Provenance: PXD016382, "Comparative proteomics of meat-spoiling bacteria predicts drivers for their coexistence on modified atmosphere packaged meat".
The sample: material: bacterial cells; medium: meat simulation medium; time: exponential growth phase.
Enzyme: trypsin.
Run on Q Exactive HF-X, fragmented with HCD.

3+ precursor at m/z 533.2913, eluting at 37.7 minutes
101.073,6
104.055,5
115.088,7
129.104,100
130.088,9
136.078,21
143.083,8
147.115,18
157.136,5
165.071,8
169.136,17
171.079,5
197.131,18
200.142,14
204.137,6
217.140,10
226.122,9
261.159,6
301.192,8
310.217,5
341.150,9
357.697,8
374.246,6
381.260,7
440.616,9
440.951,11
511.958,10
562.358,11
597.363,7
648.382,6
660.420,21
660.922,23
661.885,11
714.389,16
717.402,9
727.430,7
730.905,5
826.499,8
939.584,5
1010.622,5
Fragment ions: 101.073 [Imm-Q]; 104.055 [Imm-M]; 129.104 [y1-H2O+]; 130.088 [y1-NH3+]; 147.115 [y1+]; 261.159 [y2+]; 341.150 [b3-CH4SO+]; 357.697 [y6++]; 374.246 [y3+]; 511.958 [p-CH4SO+++]; 597.363 [y10++]; 661.885 [y11++]; 714.389 [y6+]; 717.402 [y12-NH3++]
Assignment: M(+15.99)QELRPIPQDLNK - secure
Modifications: oxidation on M1 | Formula: C68H116N20O22S | Precursor error: +14.2 ppm | Bonds covered: 6 of 12 | Residues whose order the peaks leave open: M1-Q2, L4-I7, P8-D10